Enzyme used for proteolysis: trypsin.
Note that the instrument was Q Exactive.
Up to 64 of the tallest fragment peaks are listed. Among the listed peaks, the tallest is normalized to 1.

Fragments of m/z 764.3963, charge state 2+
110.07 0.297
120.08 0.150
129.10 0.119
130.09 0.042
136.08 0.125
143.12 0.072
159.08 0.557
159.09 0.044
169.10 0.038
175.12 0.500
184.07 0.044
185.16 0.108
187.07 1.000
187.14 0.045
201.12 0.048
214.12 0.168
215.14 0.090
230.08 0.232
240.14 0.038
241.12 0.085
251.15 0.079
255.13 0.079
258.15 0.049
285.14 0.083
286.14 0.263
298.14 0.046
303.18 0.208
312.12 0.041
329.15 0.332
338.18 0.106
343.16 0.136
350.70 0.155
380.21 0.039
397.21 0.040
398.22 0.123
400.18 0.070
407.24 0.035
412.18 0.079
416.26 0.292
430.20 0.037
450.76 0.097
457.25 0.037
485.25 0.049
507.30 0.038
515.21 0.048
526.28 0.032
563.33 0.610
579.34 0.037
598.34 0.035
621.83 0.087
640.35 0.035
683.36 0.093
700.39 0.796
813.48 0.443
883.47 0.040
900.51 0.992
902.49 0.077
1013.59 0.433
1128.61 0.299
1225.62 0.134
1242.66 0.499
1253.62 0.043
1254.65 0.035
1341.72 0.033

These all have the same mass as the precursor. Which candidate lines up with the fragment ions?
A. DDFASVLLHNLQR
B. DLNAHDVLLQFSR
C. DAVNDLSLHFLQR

C, DAVNDLSLHFLQR.

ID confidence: 99%
Fragment assignments: 175.12 -> y1+, 303.18 -> y2+, 416.26 -> y3+, 563.33 -> y4+, 700.39 -> y5+, 813.48 -> y6+, 407.24 -> y6++, 900.51 -> y7+, 450.76 -> y7++, 1013.59 -> y8+, 507.30 -> y8++, 1128.61 -> y9+, 1242.66 -> y10+, 621.83 -> y10++, 1341.72 -> y11+, 187.07 -> b2+, 286.14 -> b3+, 400.18 -> b4+, 515.21 -> b5+, 1225.62 -> b11+, 683.36 -> y5-NH3+, 883.47 -> y7-NH3+, 159.08 -> a2+, 258.15 -> a3+, 201.12 -> int LS, 214.12 -> int VN, 230.08 -> int ND, 251.15 -> int LH, 285.14 -> int HF, 329.15 -> int VND, 338.18 -> int SLH, 343.16 -> int NDL, 398.22 -> int LHF, 430.20 -> int NDLS, 485.25 -> int SLHF, 110.07 -> H immonium, 120.08 -> F immonium